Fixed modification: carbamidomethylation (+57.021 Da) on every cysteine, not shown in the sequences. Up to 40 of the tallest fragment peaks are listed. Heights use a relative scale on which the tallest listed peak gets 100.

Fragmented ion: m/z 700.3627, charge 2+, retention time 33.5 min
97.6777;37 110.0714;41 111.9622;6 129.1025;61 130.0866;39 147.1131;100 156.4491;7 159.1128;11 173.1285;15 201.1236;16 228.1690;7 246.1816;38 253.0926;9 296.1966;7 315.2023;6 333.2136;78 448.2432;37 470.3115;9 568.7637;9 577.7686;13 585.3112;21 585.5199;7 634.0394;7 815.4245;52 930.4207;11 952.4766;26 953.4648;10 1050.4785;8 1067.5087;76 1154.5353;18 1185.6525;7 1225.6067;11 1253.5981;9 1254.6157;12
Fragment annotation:
- 147.11: y(1)
- 246.18: y(2)
- 333.21: y(3)
- 448.24: y(4)
- 930.42: y(8)
- 201.12: b(2)
- 470.31: b(4)
- 815.42: b(7)
- 952.48: b(8)
- 1067.51: b(9)
- 1154.54: b(10)
- 577.77: b(10)(2+)
- 1253.60: b(11)
- 129.10: y(1)-H2O
- 130.09: y(1)-NH3
- 228.17: y(2)-H2O
- 315.20: y(3)-H2O
- 296.20: b(3)-H2O
- 1050.48: b(9)-NH3
- 568.76: b(10)-H2O(2+)
- 173.13: a(2)
- 253.09: HD internal
- 110.07: H immonium
Candidate sequences:
1. VTIRDTEHDSVK, 99%
PTMs: none | Intensity explained: 83% | Bond coverage: 7 of 11 | Observed mass: 1398.711 Da | Order not shown by the fragments: V1-T2, I3-R4, D5-E7

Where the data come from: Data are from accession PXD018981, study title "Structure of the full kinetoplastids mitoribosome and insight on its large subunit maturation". The study covers Leishmania tarentolae and Trypanosoma cruzi cruzi. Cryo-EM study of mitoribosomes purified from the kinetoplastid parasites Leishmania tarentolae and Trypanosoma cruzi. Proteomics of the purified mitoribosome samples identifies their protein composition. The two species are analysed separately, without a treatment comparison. enzyme=trypsin. How were the spectra acquired? On Q Exactive, using HCD.